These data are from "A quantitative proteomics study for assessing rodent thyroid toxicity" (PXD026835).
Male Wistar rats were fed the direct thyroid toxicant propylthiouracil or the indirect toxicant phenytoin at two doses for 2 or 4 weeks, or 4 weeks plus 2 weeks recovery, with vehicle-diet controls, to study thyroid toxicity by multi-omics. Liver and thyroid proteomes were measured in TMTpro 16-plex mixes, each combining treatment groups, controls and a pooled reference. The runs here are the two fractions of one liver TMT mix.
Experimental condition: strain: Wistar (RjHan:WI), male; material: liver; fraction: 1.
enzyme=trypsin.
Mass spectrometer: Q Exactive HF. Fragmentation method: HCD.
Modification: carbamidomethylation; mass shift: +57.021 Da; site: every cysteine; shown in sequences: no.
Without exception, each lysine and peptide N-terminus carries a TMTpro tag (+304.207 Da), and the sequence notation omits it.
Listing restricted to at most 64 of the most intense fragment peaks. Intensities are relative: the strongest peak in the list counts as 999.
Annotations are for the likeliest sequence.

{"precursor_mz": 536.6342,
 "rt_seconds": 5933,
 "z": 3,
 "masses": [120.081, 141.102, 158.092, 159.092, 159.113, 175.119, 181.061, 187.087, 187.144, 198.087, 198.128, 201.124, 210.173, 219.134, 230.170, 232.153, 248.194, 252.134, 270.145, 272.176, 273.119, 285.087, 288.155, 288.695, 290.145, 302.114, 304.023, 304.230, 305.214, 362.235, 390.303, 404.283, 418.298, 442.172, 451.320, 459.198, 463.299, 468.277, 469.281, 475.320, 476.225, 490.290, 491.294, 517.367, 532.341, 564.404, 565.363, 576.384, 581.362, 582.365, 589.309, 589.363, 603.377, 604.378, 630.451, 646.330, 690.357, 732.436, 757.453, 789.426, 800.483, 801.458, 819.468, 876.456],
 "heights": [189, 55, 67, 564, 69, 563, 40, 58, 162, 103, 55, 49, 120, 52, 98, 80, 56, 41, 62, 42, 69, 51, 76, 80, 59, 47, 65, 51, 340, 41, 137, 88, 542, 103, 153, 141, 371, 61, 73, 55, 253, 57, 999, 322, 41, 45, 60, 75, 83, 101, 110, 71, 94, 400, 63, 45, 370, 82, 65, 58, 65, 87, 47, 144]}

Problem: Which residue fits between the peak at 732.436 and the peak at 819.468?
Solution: The distance between the peaks is 87.032, which fits the residue mass of serine (S), 87.032.

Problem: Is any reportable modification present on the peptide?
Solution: No, nothing to report.

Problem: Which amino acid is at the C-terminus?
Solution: R, arginine.

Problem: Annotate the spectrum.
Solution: y1 at 175.119, y2 at 290.145, y3 at 476.225, y4 at 589.309, y5 at 690.357, y6 at 789.426, y7 at 876.456, b1 at 491.294, b2 at 604.378, b3 at 732.436, b4 at 819.468, y1-NH3 at 158.092, y2-NH3 at 273.119, y3-NH3 at 459.198, b4-H2O at 801.458, a1 at 463.299, a2 at 576.384, int(VT) at 201.124, int(SVT-H2O) at 270.145, int(SVT) at 288.155, int(WD) at 302.114, Imm-W at 159.092, cleaved tag at 305.214

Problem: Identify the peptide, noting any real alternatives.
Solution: WIQSVTIWDR
Match probability: 0.99

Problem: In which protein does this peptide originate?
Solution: Sulfotransferase 2A1 (Sult2a1, P15709), residues 64 to 73 (other genes whose proteins hold it: 3).